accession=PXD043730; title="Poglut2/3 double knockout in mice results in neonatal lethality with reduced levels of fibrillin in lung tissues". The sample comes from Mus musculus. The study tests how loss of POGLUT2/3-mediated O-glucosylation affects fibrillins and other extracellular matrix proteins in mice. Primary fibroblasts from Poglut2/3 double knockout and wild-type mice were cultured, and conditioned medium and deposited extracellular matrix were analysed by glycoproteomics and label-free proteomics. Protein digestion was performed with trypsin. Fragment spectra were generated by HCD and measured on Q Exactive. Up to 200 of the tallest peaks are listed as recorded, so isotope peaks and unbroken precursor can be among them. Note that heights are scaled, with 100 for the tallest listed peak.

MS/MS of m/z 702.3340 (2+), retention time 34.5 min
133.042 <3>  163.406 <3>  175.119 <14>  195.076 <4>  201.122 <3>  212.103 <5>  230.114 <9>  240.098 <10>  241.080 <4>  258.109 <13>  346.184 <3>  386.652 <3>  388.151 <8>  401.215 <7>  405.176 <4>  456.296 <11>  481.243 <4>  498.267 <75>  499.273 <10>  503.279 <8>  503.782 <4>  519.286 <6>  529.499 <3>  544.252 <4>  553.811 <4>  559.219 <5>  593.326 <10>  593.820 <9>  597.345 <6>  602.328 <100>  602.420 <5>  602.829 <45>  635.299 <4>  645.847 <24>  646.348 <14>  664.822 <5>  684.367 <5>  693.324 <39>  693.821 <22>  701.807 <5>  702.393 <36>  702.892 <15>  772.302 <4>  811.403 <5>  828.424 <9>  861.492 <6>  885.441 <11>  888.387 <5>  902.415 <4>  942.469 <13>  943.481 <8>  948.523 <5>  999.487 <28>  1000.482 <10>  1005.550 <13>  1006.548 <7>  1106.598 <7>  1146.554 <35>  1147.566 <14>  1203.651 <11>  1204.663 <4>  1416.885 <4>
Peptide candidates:
1) QEFGGGGSSVPPER, near certain, 99%
Precursor mass error: +4.1 ppm; Explained intensity: 46%; Source protein: ADAMTS-like protein 4 (Adamtsl4, Q80T21); Position in protein: 716-729; Species: Mus musculus; Order taken from the database: Q1-E2, G7-S8, S9-V10, P12-E13
Fragment matches:
ion	m/z
y1	175.119
a2	230.114
b2-H2O	240.098
b2-NH3	241.080
b2	258.109
b3-NH3	388.151
y3	401.215
b3	405.176
y4-NH3	481.243
y4	498.267
y4 M+1	499.273
b6-NH3	559.219
y6	684.367
p-H2O 2+	693.324
p-H2O 2+ M+1	693.821
y8-NH3	811.403
y8	828.424
y9	885.441
b10-H2O	888.387
y10	942.469
y11	999.487
y11 M+1	1000.482
y12	1146.554
y12 M+1	1147.566